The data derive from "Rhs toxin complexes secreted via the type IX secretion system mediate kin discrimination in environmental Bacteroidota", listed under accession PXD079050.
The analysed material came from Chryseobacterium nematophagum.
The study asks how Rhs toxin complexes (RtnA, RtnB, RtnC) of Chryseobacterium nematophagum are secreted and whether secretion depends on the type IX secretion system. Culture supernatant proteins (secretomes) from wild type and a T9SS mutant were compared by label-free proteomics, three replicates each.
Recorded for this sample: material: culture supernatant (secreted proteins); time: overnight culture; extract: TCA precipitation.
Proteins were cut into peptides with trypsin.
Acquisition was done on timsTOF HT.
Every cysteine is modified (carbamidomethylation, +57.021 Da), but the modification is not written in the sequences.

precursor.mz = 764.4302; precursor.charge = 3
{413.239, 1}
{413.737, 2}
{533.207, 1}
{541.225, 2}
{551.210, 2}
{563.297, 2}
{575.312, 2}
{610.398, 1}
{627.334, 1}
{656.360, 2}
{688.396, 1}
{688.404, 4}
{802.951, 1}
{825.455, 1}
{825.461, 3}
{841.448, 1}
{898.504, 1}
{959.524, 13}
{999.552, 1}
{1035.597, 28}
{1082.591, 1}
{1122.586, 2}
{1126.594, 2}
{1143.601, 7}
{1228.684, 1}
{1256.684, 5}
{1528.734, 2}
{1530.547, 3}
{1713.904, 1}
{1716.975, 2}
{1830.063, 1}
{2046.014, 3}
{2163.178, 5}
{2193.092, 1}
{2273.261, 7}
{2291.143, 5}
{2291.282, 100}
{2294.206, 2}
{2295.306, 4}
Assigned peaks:
- 575.312: y(5)
- 688.396: y(6) +L
- 825.455: y(7) +H
- 413.239: y(7) 2+
- 1035.597: y(9) +PI
- 841.448: y(16) 2+
- 2163.178: y(21)
- 610.398: b(6)
- 898.504: b(9) +SSN
- 999.552: b(10) +T
- 1143.601: b(12) +SG
- 1256.684: b(13) +I
- 1716.975: b(17)
- 1830.063: b(18) +L
- 1126.594: b(12)-NH3
- 563.297: b(12)-H2O 2+
- 1228.684: a(13)
- 2291.282: p
Rank 1: KPGTLISSNTSGIPIHLLTEGR
Conf.: 90%
Lower-ranked matches: nothing close
Modifications: none
Molecular formula: C100H171N29O32
Calculated monoisotopic mass: 2290.2645 Da
Matched intensity: 73%
Backbone bonds with an ion: 10 of 21
Measured neutral mass: 2290.269 Da